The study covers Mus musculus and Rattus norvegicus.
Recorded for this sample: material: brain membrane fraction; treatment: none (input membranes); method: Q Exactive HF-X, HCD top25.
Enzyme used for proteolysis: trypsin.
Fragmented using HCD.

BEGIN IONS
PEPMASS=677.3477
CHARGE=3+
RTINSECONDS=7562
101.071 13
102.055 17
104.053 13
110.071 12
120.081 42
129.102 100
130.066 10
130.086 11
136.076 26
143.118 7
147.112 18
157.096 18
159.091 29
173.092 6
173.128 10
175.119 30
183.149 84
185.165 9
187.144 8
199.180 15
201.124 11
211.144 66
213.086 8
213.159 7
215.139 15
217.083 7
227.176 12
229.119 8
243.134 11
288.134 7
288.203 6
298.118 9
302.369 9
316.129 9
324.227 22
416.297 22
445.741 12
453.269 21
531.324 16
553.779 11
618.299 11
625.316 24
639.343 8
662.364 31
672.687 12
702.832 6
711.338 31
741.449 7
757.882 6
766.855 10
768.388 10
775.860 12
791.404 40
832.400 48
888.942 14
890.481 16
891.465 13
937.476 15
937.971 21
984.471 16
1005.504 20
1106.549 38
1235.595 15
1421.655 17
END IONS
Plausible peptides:
* GVPLLEWETDVEMDKLR (prob. 99%)
PTMs: none; Calculated monoisotopic mass: 2029.0190 Da; Precursor error: +1.1 ppm; Intensity explained: 78%; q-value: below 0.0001; Order taken from the database: G1-V2
Matched peaks: a2+ 129.102; int. PL-CO 183.149; int. PL 211.144; y13++ 832.400; y6+ 791.404; y9+ 1106.549; y5+ 662.364; y11++ 711.338; y1+ 175.119; imm(W) 159.091; y15+++ 625.316; y3+ 416.297; int. PLL 324.227; y15++ isotope 937.971; int. PLLE 453.269; y8+ 1005.504; b2+ 157.096; imm(E) 102.055; y4+ 531.324; y7+ 890.481; int. LL-CO 199.180; int. LE-CO 215.139; y15++ 937.476; y10+ 1235.595; y14++ 888.942; imm(M) 104.053; y12++ 775.860; int. LL 227.176; y7++ 445.741; y9++ 553.779; int. VE-CO 201.124; y10++ 618.299; int. LE 243.134; y12-H2O++ 766.855; int. PLLEWE 768.388; int. EW 316.129; int. EW-H2O 298.118; int. PLLEW 639.343; int. VE 229.119; int. EW-CO 288.134; int. TD 217.083; y2+ 288.203; y11-NH3++ 702.832